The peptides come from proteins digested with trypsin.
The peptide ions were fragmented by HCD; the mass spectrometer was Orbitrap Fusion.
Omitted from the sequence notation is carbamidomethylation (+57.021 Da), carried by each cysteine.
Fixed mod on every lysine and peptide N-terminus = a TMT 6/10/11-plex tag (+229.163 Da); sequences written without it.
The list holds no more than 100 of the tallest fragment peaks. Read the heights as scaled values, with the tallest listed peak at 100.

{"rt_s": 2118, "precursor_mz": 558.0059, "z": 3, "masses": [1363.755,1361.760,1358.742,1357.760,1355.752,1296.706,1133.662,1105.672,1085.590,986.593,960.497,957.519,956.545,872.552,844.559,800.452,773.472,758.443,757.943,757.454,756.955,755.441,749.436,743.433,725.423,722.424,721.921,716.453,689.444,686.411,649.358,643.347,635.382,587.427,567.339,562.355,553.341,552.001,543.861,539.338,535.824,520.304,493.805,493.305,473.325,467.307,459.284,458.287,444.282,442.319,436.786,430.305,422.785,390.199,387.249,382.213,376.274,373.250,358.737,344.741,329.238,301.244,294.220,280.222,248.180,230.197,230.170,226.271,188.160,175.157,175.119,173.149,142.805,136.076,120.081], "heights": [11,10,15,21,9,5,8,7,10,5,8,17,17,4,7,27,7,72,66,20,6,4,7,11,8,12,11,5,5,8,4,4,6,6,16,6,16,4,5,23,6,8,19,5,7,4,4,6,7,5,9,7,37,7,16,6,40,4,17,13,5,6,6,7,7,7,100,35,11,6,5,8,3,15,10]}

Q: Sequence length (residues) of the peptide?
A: A total of 9 residues.

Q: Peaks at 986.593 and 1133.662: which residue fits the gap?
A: Observed difference: 147.069. Matching residue: phenylalanine (F). Residue mass: 147.068.

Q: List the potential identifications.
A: KEGVGGFYK
P(correct): 0.99
Could also be: -

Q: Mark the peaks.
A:
376.274	y1
539.338	y2
686.411	y3
743.433	y4
800.452	y5
956.545	y7
1085.590	y8
587.427	b1
294.220	b1^2+
358.737	b2^2+
387.249	b3^2+
872.552	b4
436.786	b4^2+
986.593	b6
493.805	b6^2+
1133.662	b7
567.339	b7^2+
725.423	y4-18
844.559	a4
1105.672	a7
552.001	precursor-18^3+
120.081	imm F
136.076	imm Y
230.170	whole tag